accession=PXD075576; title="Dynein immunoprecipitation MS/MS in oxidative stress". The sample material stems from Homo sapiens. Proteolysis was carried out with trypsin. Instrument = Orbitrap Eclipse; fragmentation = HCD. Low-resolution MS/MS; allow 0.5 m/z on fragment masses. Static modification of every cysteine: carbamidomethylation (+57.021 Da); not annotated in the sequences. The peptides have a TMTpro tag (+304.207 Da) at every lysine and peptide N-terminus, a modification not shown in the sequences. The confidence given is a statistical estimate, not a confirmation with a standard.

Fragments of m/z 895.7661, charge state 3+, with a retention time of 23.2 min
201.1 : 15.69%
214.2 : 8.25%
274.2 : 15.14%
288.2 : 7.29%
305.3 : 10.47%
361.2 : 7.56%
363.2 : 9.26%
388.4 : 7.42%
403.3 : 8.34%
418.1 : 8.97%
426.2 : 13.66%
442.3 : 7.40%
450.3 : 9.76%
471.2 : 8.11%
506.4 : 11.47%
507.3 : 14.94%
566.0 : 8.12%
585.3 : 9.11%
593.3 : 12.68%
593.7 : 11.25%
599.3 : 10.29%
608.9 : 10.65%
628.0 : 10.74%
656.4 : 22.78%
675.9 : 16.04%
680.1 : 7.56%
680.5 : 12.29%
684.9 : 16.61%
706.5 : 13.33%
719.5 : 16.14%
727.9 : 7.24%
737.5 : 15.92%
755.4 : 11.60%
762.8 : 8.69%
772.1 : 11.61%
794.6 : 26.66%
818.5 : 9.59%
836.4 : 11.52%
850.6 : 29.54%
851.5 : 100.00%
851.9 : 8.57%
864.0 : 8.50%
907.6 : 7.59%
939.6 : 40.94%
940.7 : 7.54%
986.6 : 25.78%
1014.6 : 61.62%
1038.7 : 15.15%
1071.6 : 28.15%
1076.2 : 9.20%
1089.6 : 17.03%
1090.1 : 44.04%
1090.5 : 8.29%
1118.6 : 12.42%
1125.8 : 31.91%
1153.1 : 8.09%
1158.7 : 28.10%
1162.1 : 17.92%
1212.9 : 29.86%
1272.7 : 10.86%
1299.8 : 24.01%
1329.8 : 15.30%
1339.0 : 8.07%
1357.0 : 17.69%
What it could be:
- GGSSSGGGYGSGGGGSSSVKGSSGEA: almost certain
PTMs: only the fixed ones; Monoisotopic mass: 2684.2771 Da; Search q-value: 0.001; From protein: Keratin, type II cytoskeletal 2 epidermal (KRT2, P35908); Organism: Homo sapiens; Peptide ends: one end was not made by the enzyme; Residues the ladder does not order: G1-S3, S23-A26
Fragment ions:
201.1 : 15.69% n/a
214.2 : 8.25% n/a
274.2 : 15.14% n/a
288.2 : 7.29% n/a
305.3 : 10.47% n/a
361.2 : 7.56% n/a
363.2 : 9.26% y4
388.4 : 7.42% n/a
403.3 : 8.34% n/a
418.1 : 8.97% n/a
426.2 : 13.66% n/a
442.3 : 7.40% n/a
450.3 : 9.76% y5
471.2 : 8.11% n/a
506.4 : 11.47% b3
507.3 : 14.94% y6
566.0 : 8.12% n/a
585.3 : 9.11% n/a
593.3 : 12.68% b4
593.7 : 11.25% n/a
599.3 : 10.29% n/a
608.9 : 10.65% n/a
628.0 : 10.74% b13-H2O++
656.4 : 22.78% n/a
675.9 : 16.04% n/a
680.1 : 7.56% n/a
680.5 : 12.29% b5
684.9 : 16.61% n/a
706.5 : 13.33% n/a
719.5 : 16.14% b6-H2O
727.9 : 7.24% n/a
737.5 : 15.92% b6 or b16++
755.4 : 11.60% n/a
762.8 : 8.69% n/a
772.1 : 11.61% b17-H2O++
794.6 : 26.66% b7
818.5 : 9.59% n/a
836.4 : 11.52% y17++
850.6 : 29.54% n/a
851.5 : 100.00% b8
851.9 : 8.57% n/a
864.0 : 8.50% n/a
907.6 : 7.59% n/a
939.6 : 40.94% y7
940.7 : 7.54% y7 isotope
986.6 : 25.78% a9
1014.6 : 61.62% b9
1038.7 : 15.15% y8
1071.6 : 28.15% b10
1076.2 : 9.20% n/a
1089.6 : 17.03% n/a
1090.1 : 44.04% b20++
1090.5 : 8.29% n/a
1118.6 : 12.42% b21++
1125.8 : 31.91% y9
1153.1 : 8.09% n/a
1158.7 : 28.10% b11
1162.1 : 17.92% b22++
1212.9 : 29.86% y10
1272.7 : 10.86% b13
1299.8 : 24.01% y11
1329.8 : 15.30% b14
1339.0 : 8.07% n/a
1357.0 : 17.69% n/a